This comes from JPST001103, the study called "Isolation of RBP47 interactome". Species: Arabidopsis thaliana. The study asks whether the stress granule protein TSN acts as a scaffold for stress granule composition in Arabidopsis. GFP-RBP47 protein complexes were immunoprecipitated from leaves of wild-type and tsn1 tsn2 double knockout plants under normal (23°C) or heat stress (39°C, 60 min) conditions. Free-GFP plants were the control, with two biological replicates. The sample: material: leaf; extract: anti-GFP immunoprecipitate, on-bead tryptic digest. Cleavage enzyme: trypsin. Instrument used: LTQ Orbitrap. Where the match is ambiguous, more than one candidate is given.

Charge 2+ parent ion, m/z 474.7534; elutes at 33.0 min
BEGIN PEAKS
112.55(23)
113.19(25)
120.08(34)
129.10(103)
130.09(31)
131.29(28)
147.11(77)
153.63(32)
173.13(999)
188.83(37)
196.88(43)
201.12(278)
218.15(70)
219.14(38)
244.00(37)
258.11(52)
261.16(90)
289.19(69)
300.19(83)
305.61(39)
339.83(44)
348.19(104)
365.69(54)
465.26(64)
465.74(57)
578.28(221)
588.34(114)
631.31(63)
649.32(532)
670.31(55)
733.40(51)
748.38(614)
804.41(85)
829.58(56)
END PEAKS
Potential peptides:
1. SLVATENSK [0.99]
Modified residues: none | Formula: C39H69N11O16 | Calculated monoisotopic mass: 947.4924 Da | Error: -0.1 ppm | Matched intensity: 73% | Residues whose order the peaks leave open: S1-L2, T5-E6, N7-S8
Identified fragments:
m/z 129.10: y(1)-H2O
m/z 130.09: y(1)-NH3
m/z 147.11: y(1)
m/z 173.13: a(2)
m/z 201.12: b(2)
m/z 300.19: b(3)
m/z 348.19: y(3)
m/z 365.69: y(7)-H2O^2
m/z 578.28: y(5)
m/z 631.31: y(6)-H2O
m/z 649.32: y(6)
m/z 748.38: y(7)